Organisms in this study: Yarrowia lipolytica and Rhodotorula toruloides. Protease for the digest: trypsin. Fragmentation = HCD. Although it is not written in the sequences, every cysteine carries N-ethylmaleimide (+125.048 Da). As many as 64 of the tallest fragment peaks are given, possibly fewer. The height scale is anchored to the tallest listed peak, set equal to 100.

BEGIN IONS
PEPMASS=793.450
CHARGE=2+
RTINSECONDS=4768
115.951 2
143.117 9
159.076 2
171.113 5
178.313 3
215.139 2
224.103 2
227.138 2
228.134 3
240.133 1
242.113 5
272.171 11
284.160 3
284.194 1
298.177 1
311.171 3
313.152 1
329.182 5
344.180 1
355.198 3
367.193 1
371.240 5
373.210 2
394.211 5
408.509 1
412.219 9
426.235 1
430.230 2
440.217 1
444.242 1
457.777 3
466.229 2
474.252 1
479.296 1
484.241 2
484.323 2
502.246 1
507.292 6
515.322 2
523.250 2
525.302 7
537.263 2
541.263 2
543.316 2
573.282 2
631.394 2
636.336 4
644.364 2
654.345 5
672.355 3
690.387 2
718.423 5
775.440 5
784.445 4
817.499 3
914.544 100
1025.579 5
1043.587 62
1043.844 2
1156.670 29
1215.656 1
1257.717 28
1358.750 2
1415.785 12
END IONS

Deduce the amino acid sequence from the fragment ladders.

The neutral mass of the precursor (m/z 793.450, 2+) is 1584.885 Da.

Reading the y ions from the C-terminus, with water plus a proton (19.018) as the start:
y2 272.171: +253.153 = a gap, perhaps P + R
y3 371.240: +99.069 = V
y4 484.323: +113.083 = L/I
y5 631.394: +147.071 = F
y6 718.423: +87.029 = S
y7 817.499: +99.076 = V
y8 914.544: +97.045 = P
y9 1043.587: +129.043 = E
y10 1156.670: +113.083 = L/I
y11 1257.717: +101.047 = T
y13 1415.785: +158.068 = a gap, perhaps A + S, or G + T
Whole peptide (MH+) minus the last y ion: 170.11 = a gap, perhaps A + V, or G + L/I

b series, read from the N-terminus, starting from a proton (1.007):
b2 171.113: +170.106 = a gap, perhaps A + V, or G + L/I
b3 228.134: +57.021 = G
b4 329.182: +101.048 = T
b5 430.230: +101.048 = T
b6 543.316: +113.086 = L/I
b7 672.355: +129.039 = E
b? 1215.656: +543.301 = unidentified residues
From the last b ion up to MH+ less water: 352.23 = unidentified residues

What the steps support is {170.106}GTTLEPVSFLV{253.153}; they leave the rest open. Any L could be I.

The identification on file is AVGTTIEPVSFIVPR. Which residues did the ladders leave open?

170.106 = AV (calculated 170.106)
253.153 = PR (calculated 253.154)
Whole peptide: calculated 1584.888 Da, measured 1584.885.

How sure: 0.99
Peak labels: 143.12 -> a2 | 159.08 -> GT internal | 171.11 -> b2 | 215.14 -> TI internal | 228.13 -> b3 | 272.17 -> y2 | 284.16 -> PVS internal | 311.17 -> b4-H2O | 329.18 -> b4 | 344.18 -> TIE internal | 371.24 -> y3 | 373.21 -> GTTI internal | 412.22 -> b5-H2O | 430.23 -> b5 | 457.78 -> y8++ | 484.32 -> y4 | 525.30 -> b6-H2O | 543.32 -> b6 | 631.39 -> y5 | 644.36 -> a7 | 654.35 -> b7-H2O | 672.36 -> b7 | 718.42 -> y6 | 784.45 -> precursor-H2O++ | 817.50 -> y7 | 914.54 -> y8 | 1025.58 -> y9-H2O | 1043.59 -> y9 | 1156.67 -> y10 | 1215.66 -> b12 | 1257.72 -> y11 | 1415.79 -> y13